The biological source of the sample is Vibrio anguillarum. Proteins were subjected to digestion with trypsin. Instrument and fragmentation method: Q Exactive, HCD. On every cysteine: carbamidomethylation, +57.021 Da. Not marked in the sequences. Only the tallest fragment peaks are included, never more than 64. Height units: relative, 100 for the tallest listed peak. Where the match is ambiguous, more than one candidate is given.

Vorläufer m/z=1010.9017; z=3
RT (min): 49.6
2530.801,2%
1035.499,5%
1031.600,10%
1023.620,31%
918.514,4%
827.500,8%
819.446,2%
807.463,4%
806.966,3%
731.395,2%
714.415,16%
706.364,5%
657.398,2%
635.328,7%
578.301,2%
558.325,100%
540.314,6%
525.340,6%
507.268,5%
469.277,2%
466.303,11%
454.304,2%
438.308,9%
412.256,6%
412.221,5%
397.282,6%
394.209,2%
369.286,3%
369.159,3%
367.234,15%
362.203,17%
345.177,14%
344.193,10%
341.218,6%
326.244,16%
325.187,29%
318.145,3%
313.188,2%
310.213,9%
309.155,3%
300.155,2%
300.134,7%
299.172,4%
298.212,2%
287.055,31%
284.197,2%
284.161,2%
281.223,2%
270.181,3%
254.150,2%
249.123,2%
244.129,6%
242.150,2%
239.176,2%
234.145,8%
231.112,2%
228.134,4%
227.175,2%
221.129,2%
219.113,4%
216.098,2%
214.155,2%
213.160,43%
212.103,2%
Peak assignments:
- 213.160: b2
- 216.098: int. QS
- 219.113: int. AF
- 221.129: int. FT-CO
- 227.175: int. II
- 228.134: int. VQ
- 231.112: int. FT-H2O
- 234.145: y2
- 242.150: int. IAG
- 244.129: int. TAA
- 249.123: int. FT
- 254.150: int. GVP
- 270.181: int. VLG
- 298.212: int. IIA
- 310.213: int. LPV
- 313.188: int. IAGA
- 325.187: int. PVQ
- 326.244: b3
- 344.193: y3-H2O
- 345.177: y3-NH3
- 362.203: y3
- 367.234: int. PVLG
- 369.286: a4
- 397.282: b4
- 412.221: int. PVQS
- 454.304: b5
- 466.303: int. PVLGV
- 525.340: b6
- 540.314: y5-H2O
- 558.325: y5
- 657.398: y6
- 714.415: y7
- 807.463: y16(2+)
- 827.500: y8
- 918.514: b11
- 1023.620: y10
- 1031.600: b12
Sequence: VIIAGAGGAAHLPGMTAAFTSLPVLGVPVQSK
Confidence in the match: good, 90%
Mods: none | Chemical formula: C138H228N36O38S | Precursor mass error: +3.2 ppm | Intensity explained: 77% | Backbone bonds with an ion: 15 of 31 | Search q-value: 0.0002 | Precursor neutral mass: 3029.683 Da | Stretches of unproven order: V1-I2, G7-H11, P13-T16, A17-L22, P23-V24, P28-V29, S31-K32